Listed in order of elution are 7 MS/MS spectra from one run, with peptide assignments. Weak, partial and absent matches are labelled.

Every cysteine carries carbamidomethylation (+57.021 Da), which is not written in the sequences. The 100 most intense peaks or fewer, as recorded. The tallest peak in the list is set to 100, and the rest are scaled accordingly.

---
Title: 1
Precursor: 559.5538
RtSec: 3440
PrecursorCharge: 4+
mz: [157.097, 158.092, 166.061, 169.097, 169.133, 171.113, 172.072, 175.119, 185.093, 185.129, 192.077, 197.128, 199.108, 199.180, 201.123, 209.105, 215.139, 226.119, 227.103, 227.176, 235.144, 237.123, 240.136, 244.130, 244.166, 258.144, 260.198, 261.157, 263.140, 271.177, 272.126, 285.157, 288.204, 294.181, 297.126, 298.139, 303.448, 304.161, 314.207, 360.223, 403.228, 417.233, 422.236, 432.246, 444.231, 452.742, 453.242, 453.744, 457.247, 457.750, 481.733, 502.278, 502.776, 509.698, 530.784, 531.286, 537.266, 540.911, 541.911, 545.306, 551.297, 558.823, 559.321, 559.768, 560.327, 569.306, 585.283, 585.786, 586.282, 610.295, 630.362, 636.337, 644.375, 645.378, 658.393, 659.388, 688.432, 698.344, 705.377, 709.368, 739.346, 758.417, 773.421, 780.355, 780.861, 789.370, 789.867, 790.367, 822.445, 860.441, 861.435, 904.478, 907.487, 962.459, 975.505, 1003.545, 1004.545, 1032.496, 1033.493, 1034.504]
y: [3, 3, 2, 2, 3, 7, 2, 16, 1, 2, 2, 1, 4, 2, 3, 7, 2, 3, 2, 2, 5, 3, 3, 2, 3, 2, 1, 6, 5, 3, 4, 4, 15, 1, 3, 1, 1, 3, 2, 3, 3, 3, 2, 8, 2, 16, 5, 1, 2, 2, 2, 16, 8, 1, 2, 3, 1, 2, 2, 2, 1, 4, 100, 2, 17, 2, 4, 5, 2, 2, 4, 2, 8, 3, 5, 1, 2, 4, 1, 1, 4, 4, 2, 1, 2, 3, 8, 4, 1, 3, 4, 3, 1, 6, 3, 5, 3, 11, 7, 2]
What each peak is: y2-NH3 = 244.130; y2 = 261.157; y5^2 = 294.181; y3 = 360.223; b8-NH3^2 = 444.231; b8^2 = 452.742; b8^2 isotope = 453.242; b8^2 2nd isotope = 453.744; b9^2 = 502.278; b9^2 isotope = 502.776; y6 = 644.375; y6 isotope = 645.378; b8 = 904.478; b9 = 1003.545; b9 isotope = 1004.545
Proposed sequence: TNHRPQVAVICGSGLGNLVNK selected as M+1, probability 0.90
PTMs: only the fixed ones
Intensity explained: 17%
Order not shown by the fragments: T1-A8, I10-L15, N17-L18, N20-K21

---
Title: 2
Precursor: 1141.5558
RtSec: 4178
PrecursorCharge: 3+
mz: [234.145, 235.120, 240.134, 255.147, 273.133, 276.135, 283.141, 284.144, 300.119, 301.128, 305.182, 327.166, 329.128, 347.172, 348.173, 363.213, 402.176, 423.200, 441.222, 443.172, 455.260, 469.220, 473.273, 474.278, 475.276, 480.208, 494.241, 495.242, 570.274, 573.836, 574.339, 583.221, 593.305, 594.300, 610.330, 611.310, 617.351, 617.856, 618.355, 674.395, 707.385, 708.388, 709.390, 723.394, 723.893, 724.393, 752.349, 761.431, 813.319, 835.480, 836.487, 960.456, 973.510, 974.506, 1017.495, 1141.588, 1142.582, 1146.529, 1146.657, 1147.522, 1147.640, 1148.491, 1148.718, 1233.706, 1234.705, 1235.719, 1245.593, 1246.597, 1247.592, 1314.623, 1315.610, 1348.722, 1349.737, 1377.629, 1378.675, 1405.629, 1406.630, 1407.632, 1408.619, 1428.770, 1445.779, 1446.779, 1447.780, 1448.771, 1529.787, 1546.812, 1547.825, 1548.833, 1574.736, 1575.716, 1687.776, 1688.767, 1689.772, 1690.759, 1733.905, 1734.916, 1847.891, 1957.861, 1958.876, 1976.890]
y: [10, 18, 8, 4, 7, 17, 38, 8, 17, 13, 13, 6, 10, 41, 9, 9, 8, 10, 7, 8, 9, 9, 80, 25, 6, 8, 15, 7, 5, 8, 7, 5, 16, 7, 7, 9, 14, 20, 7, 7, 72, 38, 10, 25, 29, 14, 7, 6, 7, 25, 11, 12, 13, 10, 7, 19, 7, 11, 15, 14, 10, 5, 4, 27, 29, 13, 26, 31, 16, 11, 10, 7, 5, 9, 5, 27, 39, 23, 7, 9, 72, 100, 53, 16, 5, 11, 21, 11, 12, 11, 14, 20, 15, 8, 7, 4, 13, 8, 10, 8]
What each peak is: y2 = 234.145; internal PH = 235.120; internal PAA = 240.134; internal FQ = 276.135; internal PDS = 300.119; y3 = 305.182; internal PAAS = 327.166; internal CPA = 329.128; b3 = 347.172; b3 isotope = 348.173; internal KPH = 363.213; internal FQF = 423.200; y5-H2O = 455.260; y5 = 473.273; y5 isotope = 474.278; b4 = 494.241; b4 isotope = 495.242; y11^2 = 573.836; y11^2 isotope = 574.339; b5 = 593.305; y6 = 610.330; y12^2 = 617.351; y12^2 isotope = 617.856; y12^2 2nd isotope = 618.355; internal PTIKPH = 674.395; y7 = 707.385; y7 isotope = 708.388; y7 2nd isotope = 709.390; y14^2 = 723.394; y14^2 isotope = 723.893; y14^2 2nd isotope = 724.393; y8 = 835.480; y8 isotope = 836.487; b8 = 960.456; b9 = 1017.495; b10 = 1146.529; y11 = 1146.657; y12 = 1233.706; y12 isotope = 1234.705; y12 2nd isotope = 1235.719; b11 = 1245.593; b11 isotope = 1246.597; b11 2nd isotope = 1247.592; y13 = 1348.722; y13 isotope = 1349.737; a12 = 1377.629; b12 = 1405.629; b12 isotope = 1406.630; b12 2nd isotope = 1407.632; y14-NH3 = 1428.770; y14 = 1445.779; y14 isotope = 1446.779; y14 2nd isotope = 1447.780; y15-NH3 = 1529.787; y15 = 1546.812; y15 isotope = 1547.825; y15 2nd isotope = 1548.833; b17-H2O = 1957.861; b17-H2O isotope = 1958.876
Proposed sequence: AFQFVETHGEVCPAN(+0.98)WTPDSPTIKPHPAASK selected as M+2, probability 0.85; or AFQFVETHGEVCPANWTPDSPTIKPHPAASK selected as M+3, probability 0.05
A deamidated peptide is hard to tell from a heavier isotope of the unmodified one.
PTMs: deamidation on N15
Intensity explained: 75%
Order not shown by the fragments: A1-Q3, E6-H8, P13-W16, P21-I23, P27-A28, S30-K31

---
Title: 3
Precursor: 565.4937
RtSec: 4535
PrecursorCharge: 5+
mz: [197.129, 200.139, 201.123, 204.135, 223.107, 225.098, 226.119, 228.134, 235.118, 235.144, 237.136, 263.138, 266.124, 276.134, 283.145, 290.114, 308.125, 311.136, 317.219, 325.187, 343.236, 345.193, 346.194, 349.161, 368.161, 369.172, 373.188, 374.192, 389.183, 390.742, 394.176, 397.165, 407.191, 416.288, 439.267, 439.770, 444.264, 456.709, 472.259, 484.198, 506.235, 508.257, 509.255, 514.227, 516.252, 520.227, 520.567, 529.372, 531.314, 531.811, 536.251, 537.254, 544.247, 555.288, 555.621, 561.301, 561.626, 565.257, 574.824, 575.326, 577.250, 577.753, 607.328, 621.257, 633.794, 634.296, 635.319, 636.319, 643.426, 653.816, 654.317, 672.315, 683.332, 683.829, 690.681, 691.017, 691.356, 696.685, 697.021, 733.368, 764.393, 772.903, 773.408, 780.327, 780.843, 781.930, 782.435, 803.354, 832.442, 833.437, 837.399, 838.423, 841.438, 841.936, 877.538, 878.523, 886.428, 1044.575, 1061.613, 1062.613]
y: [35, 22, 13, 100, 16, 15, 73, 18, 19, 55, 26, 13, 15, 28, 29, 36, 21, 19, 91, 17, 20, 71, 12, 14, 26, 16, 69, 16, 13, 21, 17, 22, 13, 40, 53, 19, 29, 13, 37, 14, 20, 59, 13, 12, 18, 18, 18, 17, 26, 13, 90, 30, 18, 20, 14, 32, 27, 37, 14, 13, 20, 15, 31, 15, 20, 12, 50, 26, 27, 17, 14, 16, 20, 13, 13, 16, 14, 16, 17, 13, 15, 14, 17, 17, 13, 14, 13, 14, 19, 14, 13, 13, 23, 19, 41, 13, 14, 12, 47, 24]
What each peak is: b2 = 197.129; y2 = 204.135; internal PAG = 226.119; internal HGA = 266.124; internal AGF = 276.134; internal GSY-H2O = 290.114; internal GSY = 308.125; y3 = 317.219; b4 = 325.187; internal PHN = 349.161; internal GFY = 368.161; internal PAGF = 373.188; internal PAGF isotope = 374.192; y7^2 = 390.742; internal HGAM = 397.165; internal YVGS = 407.191; y4 = 416.288; y8^2 = 439.267; y8^2 isotope = 439.770; a5 = 444.264; b5 = 472.259; y5 = 529.372; y10^2 = 531.314; y10^2 isotope = 531.811; internal PAGFY = 536.251; internal PAGFY isotope = 537.254; y16^3 = 561.301; y11^2 = 574.824; y11^2 isotope = 575.326; a6 = 607.328; b6 = 635.319; b6 isotope = 636.319; y6 = 643.426; y20^3 = 696.685; y20^3 isotope = 697.021; y15-NH3^2 = 764.393; y15^2 = 772.903; b8-H2O = 773.408; y16-H2O^2 = 832.442; b16^2 = 837.399; y16^2 = 841.438; y16^2 isotope = 841.936; y8 = 877.538; y10-NH3 = 1044.575; y10 = 1061.613; y10 isotope = 1062.613
Proposed sequence: VPAGFYVGSYVHGAMHSPSPHNLVLGK selected as M+2, probability 0.99
PTMs: none
Intensity explained: 58%
Order not shown by the fragments: V1-P2, A3-G4, G8-V11, G13-H16, P18-S19, G26-K27

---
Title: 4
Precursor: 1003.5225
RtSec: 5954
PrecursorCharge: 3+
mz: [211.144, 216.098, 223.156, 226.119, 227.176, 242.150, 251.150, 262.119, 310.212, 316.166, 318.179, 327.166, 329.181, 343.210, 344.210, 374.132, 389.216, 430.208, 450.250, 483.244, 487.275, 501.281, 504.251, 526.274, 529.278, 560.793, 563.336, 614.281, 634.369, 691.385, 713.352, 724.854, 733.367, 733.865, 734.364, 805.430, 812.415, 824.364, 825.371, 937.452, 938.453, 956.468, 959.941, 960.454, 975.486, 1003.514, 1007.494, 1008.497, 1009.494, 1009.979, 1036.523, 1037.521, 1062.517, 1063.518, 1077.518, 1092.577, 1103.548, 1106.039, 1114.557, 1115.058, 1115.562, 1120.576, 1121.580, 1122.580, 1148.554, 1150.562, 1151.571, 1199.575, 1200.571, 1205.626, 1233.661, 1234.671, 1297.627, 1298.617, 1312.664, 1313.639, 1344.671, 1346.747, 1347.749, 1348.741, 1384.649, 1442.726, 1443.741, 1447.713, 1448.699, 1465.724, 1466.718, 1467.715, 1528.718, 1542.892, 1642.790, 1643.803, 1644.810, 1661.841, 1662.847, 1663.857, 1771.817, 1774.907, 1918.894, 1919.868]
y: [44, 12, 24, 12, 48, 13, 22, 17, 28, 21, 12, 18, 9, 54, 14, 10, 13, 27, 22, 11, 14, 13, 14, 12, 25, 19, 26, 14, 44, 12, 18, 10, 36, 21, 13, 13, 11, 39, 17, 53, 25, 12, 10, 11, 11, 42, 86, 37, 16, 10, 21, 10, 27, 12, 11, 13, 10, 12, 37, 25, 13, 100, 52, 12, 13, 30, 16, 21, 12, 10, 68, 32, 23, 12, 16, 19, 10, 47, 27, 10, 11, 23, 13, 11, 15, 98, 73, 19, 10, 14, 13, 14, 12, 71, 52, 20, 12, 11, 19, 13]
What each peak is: b2 = 227.176; y4 = 483.244; y5 = 614.281; y6 = 713.352; y7 = 812.415; y16^2 = 959.941; y8 = 975.486; precursor^3 = 1003.514; y9 = 1062.517; y9 isotope = 1063.518; y19-NH3^2 = 1106.039; y19^2 = 1114.557; y19^2 isotope = 1115.058; y19^2 2nd isotope = 1115.562; y10 = 1199.575; y10 isotope = 1200.571; y11 = 1312.664; y23^2 = 1313.639; y13 = 1528.718; y14 = 1642.790; y14 isotope = 1643.803; y14 2nd isotope = 1644.810; y15 = 1771.817; y16 = 1918.894
Proposed sequence: ILVGN(+0.98)SPVPIVFENTDLHSYVVMNHGR, probability 0.65; or ILVGNSPVPIVFENTDLHSYVVMNHGR selected as M+1, probability 0.25
A deamidated peptide is hard to tell from a heavier isotope of the unmodified one.

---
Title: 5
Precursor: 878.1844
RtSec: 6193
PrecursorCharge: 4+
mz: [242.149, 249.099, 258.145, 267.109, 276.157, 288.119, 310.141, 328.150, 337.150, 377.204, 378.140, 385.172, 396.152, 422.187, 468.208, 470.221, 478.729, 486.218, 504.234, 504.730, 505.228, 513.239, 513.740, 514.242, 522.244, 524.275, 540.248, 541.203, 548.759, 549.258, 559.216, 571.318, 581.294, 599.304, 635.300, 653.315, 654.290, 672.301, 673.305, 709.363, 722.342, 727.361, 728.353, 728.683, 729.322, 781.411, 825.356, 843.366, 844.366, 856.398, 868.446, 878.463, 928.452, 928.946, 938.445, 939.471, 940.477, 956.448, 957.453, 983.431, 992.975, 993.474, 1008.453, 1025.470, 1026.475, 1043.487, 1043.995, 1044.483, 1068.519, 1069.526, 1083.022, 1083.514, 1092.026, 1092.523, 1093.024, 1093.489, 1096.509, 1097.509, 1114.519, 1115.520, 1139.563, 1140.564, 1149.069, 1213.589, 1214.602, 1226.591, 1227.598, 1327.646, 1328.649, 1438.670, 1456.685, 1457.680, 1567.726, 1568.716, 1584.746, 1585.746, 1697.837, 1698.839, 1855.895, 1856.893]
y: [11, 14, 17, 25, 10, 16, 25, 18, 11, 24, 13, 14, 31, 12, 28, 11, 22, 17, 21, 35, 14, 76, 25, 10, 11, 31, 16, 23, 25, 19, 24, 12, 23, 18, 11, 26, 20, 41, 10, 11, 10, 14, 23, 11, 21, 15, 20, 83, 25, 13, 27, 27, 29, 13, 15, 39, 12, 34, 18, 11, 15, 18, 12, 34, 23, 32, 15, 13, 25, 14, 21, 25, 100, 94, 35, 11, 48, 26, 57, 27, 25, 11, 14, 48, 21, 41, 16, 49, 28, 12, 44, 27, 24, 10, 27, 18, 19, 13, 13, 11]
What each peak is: internal LQ = 242.149; b2-H2O = 249.099; y2-H2O = 258.145; b2 = 267.109; y2 = 276.157; internal TEG = 288.119; internal PTE-H2O = 310.141; internal PTE = 328.150; y3 = 377.204; b3-H2O = 378.140; internal PTEG = 385.172; b3 = 396.152; b7^2 = 422.187; b8^2 = 478.729; internal PTEGT = 486.218; b9-H2O^2 = 513.239; b9-H2O^2 isotope = 513.740; b9-H2O^2 2nd isotope = 514.242; b9^2 = 522.244; y4 = 524.275; b4-H2O = 541.203; b10-H2O^2 = 548.759; b10-H2O^2 isotope = 549.258; b4 = 559.216; internal PTEGTL = 599.304; y5-H2O = 635.300; y5 = 653.315; b5-H2O = 654.290; b5 = 672.301; b5 isotope = 673.305; y20^3 = 728.353; y20^3 isotope = 728.683; b6 = 729.322; y6 = 781.411; b7-H2O = 825.356; b7 = 843.366; b7 isotope = 844.366; y7 = 868.446; y17^2 = 928.452; y17^2 isotope = 928.946; b8-H2O = 938.445; b8 = 956.448; b8 isotope = 957.453; y18^2 = 992.975; y18^2 isotope = 993.474; b9-H2O = 1025.470; b9-H2O isotope = 1026.475; b9 = 1043.487; b9 isotope = 1044.483; y9 = 1068.519; y9 isotope = 1069.526; b20-NH3^2 = 1083.022; y20^2 = 1092.026; y20^2 isotope = 1092.523; y20^2 2nd isotope = 1093.024; b10-H2O = 1096.509; b10-H2O isotope = 1097.509; b10 = 1114.519; b10 isotope = 1115.520; y10 = 1139.563; y10 isotope = 1140.564; b11 = 1213.589; b11 isotope = 1214.602; y11 = 1226.591; y11 isotope = 1227.598; y12 = 1327.646; y12 isotope = 1328.649; y13-H2O = 1438.670; y13 = 1456.685; y13 isotope = 1457.680; y14-NH3 = 1567.726; y14 = 1584.746; y14 isotope = 1585.746; y15 = 1697.837; y15 isotope = 1698.839; y17 = 1855.895; y17 isotope = 1856.893
Proposed sequence: EHEYLGNLSAVLPTEGTLQETSAEASKEFTEK selected as M+1, probability 0.99
PTMs: none
Intensity explained: 84%
Order not shown by the fragments: E1-H2, P13-T14, G16-T17, E24-A25, E31-K32

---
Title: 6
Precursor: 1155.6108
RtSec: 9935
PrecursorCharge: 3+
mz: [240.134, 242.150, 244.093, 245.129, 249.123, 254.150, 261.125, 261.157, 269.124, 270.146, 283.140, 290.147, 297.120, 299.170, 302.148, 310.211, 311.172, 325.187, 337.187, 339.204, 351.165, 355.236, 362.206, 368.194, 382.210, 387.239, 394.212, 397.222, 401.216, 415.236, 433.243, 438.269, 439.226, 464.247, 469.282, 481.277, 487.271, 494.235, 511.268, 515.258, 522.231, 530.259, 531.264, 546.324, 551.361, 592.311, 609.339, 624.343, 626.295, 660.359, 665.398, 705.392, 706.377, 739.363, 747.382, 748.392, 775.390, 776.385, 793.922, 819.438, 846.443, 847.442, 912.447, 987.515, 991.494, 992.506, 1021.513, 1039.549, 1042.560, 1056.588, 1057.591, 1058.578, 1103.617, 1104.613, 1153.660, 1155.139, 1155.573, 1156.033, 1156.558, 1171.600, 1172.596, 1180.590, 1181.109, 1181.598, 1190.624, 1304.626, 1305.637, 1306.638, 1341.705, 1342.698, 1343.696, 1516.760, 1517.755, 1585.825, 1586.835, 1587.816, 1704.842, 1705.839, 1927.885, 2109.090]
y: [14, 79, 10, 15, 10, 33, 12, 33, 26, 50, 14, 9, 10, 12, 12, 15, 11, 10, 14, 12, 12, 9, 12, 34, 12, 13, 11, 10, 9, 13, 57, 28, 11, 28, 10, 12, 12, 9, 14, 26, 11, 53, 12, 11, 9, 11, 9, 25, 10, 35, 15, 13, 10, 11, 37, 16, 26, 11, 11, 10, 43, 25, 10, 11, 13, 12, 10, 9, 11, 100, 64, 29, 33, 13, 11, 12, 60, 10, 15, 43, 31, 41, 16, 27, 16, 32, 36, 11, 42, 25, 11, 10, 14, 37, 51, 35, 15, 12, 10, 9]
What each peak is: internal VPG = 254.150; y2 = 261.157; b3 = 269.124; internal NPA = 283.140; internal NIA = 299.170; internal PFG = 302.148; internal PVL = 310.211; internal NPV = 311.172; internal LNP = 325.187; b4-NH3 = 351.165; internal LQL = 355.236; y3 = 362.206; b4 = 368.194; internal NPAV = 382.210; internal PIW = 397.222; internal PGVF = 401.216; y4-H2O = 415.236; y4 = 433.243; internal PVLQ = 438.269; b5-NH3 = 464.247; b5 = 481.277; internal PIWN = 511.268; internal PGVFGG = 515.258; internal PFGID = 530.259; internal PFGID isotope = 531.264; y5 = 546.324; b6-NH3 = 592.311; b6 = 609.339; y6 = 660.359; internal PVLQLN = 665.398; b7-NH3 = 705.392; b8-NH3 = 819.438; y7 = 846.443; y7 isotope = 847.442; b10-NH3 = 987.515; y9-NH3 = 1039.549; y9 = 1056.588; y9 isotope = 1057.591; b11 = 1103.617; b11 isotope = 1104.613; y10 = 1171.600; y10 isotope = 1172.596; y22^2 = 1180.590; y12 = 1341.705; y12 isotope = 1342.698; y12 2nd isotope = 1343.696; y14 = 1585.825; y14 isotope = 1586.835
Proposed sequence: GNPVLQLNPAVPGVFGGPYPFGIDPIWNIATNK selected as M+2, probability 0.95
PTMs: none
Intensity explained: 57%
Order not shown by the fragments: G1-P3, L7-V11, P12-Y19, P20-F21, G22-I23, P25-I26, N32-K33

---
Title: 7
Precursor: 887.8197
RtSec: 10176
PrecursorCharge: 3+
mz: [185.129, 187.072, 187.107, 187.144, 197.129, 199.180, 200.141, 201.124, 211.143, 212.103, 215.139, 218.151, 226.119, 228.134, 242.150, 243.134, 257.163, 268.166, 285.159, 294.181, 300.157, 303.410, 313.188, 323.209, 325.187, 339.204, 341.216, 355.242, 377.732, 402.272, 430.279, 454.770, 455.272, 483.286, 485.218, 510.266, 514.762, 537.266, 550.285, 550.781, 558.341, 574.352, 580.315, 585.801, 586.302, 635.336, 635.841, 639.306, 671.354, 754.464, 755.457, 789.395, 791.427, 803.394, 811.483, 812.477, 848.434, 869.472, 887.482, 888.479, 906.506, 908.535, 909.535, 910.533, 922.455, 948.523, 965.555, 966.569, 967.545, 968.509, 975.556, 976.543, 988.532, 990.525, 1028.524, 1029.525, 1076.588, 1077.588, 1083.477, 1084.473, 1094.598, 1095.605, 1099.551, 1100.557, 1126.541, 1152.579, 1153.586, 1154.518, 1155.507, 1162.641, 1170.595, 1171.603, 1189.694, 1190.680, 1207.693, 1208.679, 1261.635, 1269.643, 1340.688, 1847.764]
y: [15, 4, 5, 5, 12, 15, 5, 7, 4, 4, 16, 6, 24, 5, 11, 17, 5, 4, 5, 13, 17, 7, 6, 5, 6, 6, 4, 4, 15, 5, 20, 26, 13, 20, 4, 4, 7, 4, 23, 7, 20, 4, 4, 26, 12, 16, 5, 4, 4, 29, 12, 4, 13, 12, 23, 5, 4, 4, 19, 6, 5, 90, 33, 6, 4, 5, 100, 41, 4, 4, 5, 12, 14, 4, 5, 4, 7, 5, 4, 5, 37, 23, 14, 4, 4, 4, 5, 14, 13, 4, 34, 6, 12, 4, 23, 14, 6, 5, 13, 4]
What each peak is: internal AI = 185.129; internal EG = 187.072; internal PV = 197.129; internal NL-CO = 200.141; internal GPG = 212.103; internal LE-CO = 215.139; internal NL = 228.134; internal LQ = 242.150; internal LE = 243.134; y2-NH3 = 257.163; internal NLG = 285.159; internal LEG = 300.157; internal LGAA = 313.188; internal PVQ = 325.187; y7^2 = 377.732; y4 = 430.279; y9^2 = 454.770; y9^2 isotope = 455.272; y10^2 = 483.286; b6-H2O = 485.218; y5 = 558.341; y7 = 754.464; y8 = 811.483; y9 = 908.535; y9 isotope = 909.535; y9 2nd isotope = 910.533; y10-NH3 = 948.523; y10 = 965.555; b11 = 1028.524; b11 isotope = 1029.525; y11-H2O = 1076.588; y11-H2O isotope = 1077.588; y11 = 1094.598; y11 isotope = 1095.605; b12 = 1099.551; b12 isotope = 1100.557; b13-H2O = 1152.579; b13-NH3 = 1153.586; b13 = 1170.595; b13 isotope = 1171.603; y12-H2O = 1189.694; y12 = 1207.693; b15 = 1340.688
Proposed sequence: GMGSGLLQNLGAAVAILEGPGPVQGVVR selected as M+1, probability 0.90
PTMs: none
Intensity explained: 60%
Order not shown by the fragments: G1-G11, V14-A15, P22-V23, G25-R28

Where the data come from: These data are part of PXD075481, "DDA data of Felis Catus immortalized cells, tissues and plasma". The sample was prepared from Felis catus. Conditions of this sample: material: brain tissue; health: healthy. Protease: trypsin. Data were collected with HCD fragmentation on Q Exactive HF.